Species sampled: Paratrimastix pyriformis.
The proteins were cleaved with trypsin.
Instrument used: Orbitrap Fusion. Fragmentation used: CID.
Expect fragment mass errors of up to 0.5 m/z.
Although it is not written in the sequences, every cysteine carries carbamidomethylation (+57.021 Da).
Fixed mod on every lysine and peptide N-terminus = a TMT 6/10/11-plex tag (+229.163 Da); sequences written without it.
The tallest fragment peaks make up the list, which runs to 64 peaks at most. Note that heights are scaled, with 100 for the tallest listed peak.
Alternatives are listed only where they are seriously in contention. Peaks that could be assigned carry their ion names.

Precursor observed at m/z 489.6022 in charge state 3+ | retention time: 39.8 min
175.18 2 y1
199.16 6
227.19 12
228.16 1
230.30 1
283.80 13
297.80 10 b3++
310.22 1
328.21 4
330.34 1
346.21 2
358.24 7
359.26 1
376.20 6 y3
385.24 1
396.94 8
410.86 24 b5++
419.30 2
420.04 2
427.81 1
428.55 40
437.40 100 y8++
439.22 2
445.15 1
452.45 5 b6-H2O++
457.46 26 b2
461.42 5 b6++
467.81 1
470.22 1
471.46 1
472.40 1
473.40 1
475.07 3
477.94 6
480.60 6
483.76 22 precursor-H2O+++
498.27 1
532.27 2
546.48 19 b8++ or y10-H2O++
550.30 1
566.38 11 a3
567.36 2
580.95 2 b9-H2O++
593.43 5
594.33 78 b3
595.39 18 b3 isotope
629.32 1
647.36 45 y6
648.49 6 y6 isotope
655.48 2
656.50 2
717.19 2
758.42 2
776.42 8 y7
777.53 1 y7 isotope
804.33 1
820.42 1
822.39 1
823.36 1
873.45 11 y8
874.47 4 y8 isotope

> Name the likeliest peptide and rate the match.
QVHPETGISNR 99%

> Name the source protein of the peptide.
Histone H2B (PAPYR_3997, A0ABQ8UJD0), residues 49 to 59.

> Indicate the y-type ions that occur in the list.
y1, y3, y6, y7 and y8.

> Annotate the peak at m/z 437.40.
The identity of the m/z 437.40 peak is y8++: the last 8 residues (PETGISNR), charge 2+.